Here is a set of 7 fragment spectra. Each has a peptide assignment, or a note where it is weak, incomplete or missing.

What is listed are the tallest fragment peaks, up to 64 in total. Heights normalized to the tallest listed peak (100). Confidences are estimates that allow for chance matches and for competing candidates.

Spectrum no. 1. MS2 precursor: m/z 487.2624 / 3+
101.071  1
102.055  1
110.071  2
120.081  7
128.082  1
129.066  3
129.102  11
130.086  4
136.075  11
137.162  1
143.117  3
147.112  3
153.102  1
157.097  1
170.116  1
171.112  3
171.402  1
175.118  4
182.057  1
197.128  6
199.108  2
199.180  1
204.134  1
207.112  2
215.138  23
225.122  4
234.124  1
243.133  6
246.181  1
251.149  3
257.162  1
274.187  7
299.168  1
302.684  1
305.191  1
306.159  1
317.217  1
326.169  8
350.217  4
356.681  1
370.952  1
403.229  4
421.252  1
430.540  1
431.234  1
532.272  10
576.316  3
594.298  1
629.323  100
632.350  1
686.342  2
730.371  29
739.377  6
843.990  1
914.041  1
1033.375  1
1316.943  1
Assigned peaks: 147.112 y1+ +K, 576.316 y5+, 739.377 y6+ +Y, 251.149 b2+ +LH, 350.217 b3+ +V, 421.252 b4+ +A, 129.102 y1-H2O+, 130.086 y1-NH3+, 632.350 b6-H2O+, 101.071 immonium Q, 110.071 immonium H, 136.075 immonium Y
Likeliest peptide: LHVAQTAYANLMK - 0.90
Calculated monoisotopic mass: 1458.7653 Da
Protein: Beta-barrel assembly machine subunit BamD (SAMN05444388_104107, A0A1M5MAH7)

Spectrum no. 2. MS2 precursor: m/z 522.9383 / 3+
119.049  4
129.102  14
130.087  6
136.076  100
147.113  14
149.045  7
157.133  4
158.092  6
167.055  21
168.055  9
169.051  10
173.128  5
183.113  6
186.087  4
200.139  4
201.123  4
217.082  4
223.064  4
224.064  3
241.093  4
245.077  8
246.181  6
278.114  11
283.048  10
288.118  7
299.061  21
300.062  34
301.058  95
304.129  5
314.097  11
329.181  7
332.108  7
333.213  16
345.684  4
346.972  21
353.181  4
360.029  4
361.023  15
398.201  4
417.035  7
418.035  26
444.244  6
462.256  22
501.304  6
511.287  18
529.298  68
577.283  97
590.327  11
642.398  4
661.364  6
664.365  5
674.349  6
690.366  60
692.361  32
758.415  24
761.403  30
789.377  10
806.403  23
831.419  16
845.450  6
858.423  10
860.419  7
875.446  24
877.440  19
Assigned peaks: 147.113 y1+ +K, 246.181 y2+ +V, 333.213 y3+ +S, 462.256 y4+ +E, 577.283 y5+ +D, 690.366 y6+ +L, 345.684 y6++, 761.403 y7+ +A, 875.446 y8+ +N, 200.139 b2+ +KA, 329.181 b3+ +E, 529.298 b5+ +SL, 692.361 b6+ +Y, 806.403 b7+ +N, 877.440 b8+ +A, 129.102 y1-H2O+, 130.087 y1-NH3+, 444.244 y4-H2O+, 858.423 y8-NH3+, 183.113 b2-NH3+, 398.201 b4-H2O+, 511.287 b5-H2O+, 674.349 b6-H2O+, 789.377 b7-NH3+, 860.419 b8-NH3+, 501.304 a5+, 664.365 a6+, 158.092 int(NA-CO), 173.128 int(SL-CO), 186.087 int(NA), 201.123 int(SL), 217.082 int(ES), 245.077 int(DE), 278.114 int(YN), 288.118 int(AES), 314.097 int(DES-H2O), 332.108 int(DES), 136.076 immonium Y
Likeliest peptide: KAESLYNALDESVK - 0.99
Calculated monoisotopic mass: 1565.7937 Da

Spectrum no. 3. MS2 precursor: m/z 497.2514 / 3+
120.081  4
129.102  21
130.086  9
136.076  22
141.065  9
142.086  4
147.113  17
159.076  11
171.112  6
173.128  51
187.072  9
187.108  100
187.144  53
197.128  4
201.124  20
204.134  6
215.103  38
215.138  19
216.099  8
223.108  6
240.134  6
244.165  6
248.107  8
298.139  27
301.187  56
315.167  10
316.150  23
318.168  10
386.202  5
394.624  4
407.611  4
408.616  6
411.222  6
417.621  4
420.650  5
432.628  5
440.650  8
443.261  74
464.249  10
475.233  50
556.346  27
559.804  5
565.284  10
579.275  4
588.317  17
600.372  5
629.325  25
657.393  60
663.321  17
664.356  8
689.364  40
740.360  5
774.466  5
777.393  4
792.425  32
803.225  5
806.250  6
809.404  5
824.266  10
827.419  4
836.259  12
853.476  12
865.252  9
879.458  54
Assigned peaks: 147.113 y1+ +K, 629.325 y5+, 315.167 y5++, 827.419 y7+ +PT, 663.321 b5+, 129.102 y1-H2O+, 130.086 y1-NH3+, 386.202 y3-NH3+, 809.404 y7-H2O+, 136.076 immonium Y
Likeliest peptide: KANWYPTPEQQK - 0.85
Calculated monoisotopic mass: 1488.7361 Da
Protein: DUF4861 domain-containing protein (Fjoh_3122, A5FF84)

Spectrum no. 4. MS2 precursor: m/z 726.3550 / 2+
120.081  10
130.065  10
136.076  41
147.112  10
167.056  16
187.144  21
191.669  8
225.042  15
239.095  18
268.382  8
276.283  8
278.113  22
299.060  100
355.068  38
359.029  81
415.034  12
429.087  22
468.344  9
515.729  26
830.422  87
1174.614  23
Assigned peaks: 147.112 y1+ +K, 830.422 y8+, 1174.614 y12+, 278.113 b2+ +YN, 136.076 immonium Y
Likeliest peptide: YNSGSIPDVSGLDK - 0.60

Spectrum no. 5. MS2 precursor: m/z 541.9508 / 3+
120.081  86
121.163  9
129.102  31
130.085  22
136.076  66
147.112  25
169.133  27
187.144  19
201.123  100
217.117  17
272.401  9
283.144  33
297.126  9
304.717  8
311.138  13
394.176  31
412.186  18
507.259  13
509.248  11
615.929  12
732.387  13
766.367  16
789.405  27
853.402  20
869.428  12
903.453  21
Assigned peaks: 147.112 y1+ +K, 732.387 y7+, 789.405 y8+ +G, 903.453 y9+ +N, 311.138 b2+ +FY, 412.186 b3+ +T, 129.102 y1-H2O+, 130.085 y1-NH3+, 394.176 b3-H2O+, 507.259 b4-H2O+, 283.144 a2+, 120.081 immonium F, 136.076 immonium Y
Likeliest peptide: FYTIPVNGGNATEIK - 0.90
Calculated monoisotopic mass: 1622.8304 Da
Protein: Peptidase S9, prolyl oligopeptidase active site domain protein (Fjoh_0636, A5FM97)

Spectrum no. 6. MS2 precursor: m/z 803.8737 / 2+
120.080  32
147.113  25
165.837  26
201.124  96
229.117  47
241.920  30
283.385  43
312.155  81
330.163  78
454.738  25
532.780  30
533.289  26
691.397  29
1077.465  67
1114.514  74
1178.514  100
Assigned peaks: 147.113 y1+ +K, 1077.465 y10+, 1178.514 y11+ +T, 229.117 b2+ +DI, 330.163 b3+ +T, 1114.514 y11-CH4SO+, 312.155 b3-H2O+, 201.124 a2+, 120.080 immonium F
Likeliest peptide: DITVTGGYSQM(ox)FGSK - 0.90
Calculated monoisotopic mass: 1605.7345 Da

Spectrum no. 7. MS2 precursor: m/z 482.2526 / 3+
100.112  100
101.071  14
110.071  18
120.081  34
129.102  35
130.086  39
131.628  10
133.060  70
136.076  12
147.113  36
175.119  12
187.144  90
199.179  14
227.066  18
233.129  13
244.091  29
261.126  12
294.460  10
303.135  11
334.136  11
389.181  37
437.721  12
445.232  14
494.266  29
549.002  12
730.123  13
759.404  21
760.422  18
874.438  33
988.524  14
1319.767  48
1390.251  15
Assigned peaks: 147.113 y1+ +K, 759.404 y6+, 874.438 y7+ +D, 437.721 y7++, 494.266 y8++ +I, 244.091 b2+ +DQ, 129.102 y1-H2O+, 130.086 y1-NH3+, 227.066 b2-NH3+, 101.071 immonium Q, 110.071 immonium H, 120.081 immonium F
Likeliest peptide: DQTIIDFNHITK - 0.90
Calculated monoisotopic mass: 1443.7358 Da

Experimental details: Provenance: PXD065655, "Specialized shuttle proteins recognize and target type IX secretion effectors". Sampled organism(s): Flavobacterium johnsoniae. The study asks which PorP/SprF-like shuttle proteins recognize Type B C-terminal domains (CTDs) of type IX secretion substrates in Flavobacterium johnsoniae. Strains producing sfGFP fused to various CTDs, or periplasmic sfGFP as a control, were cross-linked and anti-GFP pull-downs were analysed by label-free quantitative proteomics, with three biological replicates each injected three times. Protein digestion was performed with trypsin. What were the spectra measured on? Q Exactive Plus. These are deconvoluted peaks, so an ion of higher charge, the precursor included, can appear at its 1+ m/z.